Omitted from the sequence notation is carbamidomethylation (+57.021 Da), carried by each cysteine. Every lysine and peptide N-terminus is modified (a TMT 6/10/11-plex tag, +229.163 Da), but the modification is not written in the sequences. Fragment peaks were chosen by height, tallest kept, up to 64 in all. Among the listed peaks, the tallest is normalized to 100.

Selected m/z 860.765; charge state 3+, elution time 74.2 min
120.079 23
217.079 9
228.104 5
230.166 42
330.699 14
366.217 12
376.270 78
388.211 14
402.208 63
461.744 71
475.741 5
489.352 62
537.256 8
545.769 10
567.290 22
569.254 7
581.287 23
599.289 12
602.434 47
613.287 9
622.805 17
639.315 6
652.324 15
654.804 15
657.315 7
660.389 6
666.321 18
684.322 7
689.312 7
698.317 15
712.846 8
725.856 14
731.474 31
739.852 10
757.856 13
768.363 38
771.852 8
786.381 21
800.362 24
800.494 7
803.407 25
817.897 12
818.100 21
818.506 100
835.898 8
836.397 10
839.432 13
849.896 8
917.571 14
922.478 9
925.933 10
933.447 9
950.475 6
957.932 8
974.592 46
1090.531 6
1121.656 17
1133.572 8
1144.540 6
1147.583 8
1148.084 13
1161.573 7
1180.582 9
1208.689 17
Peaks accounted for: 120.08 -> F immonium | 217.08 -> internal-SE | 230.17 -> tag ion | 376.27 -> y1 | 402.21 -> b5(2+) | 475.74 -> b6(2+) | 489.35 -> y2 | 569.25 -> b8-17(2+) | 602.43 -> y3 | 613.29 -> b9(2+) | 731.47 -> y4 | 786.38 -> b5-17 | 800.49 -> y5-18 | 803.41 -> b5 | 818.51 -> y5 | 839.43 -> prec-64(3+) | 917.57 -> y6 | 922.48 -> a6 | 933.45 -> b6-17 | 950.48 -> b6 | 974.59 -> y7 | 1090.53 -> b8-64 | 1121.66 -> y8 | 1161.57 -> b9-64 | 1208.69 -> y9
Peptide matches:
1) TSRNDFM(+15.99)GAM(+15.99)SFGVSELLK 0.99
Mods: oxidation on M7 and oxidation on M10
Elemental formula: C106[13C]8H184N26[15N]2O35S2
Calculated mass: 2579.3129 Da
Matched intensity: 55%
Precursor neutral mass: 2579.273 Da

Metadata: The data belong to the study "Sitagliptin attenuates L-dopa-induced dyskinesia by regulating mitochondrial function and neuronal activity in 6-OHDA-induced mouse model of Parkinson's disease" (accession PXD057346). Species of origin: Mus musculus. The sample: run type: fraction series; material: striatum; mixed conditions: vehicle + L-dopa and sitagliptin + L-dopa; fraction: fraction 07. The digesting enzyme was trypsin. Measured on Orbitrap Exploris 240 (HCD).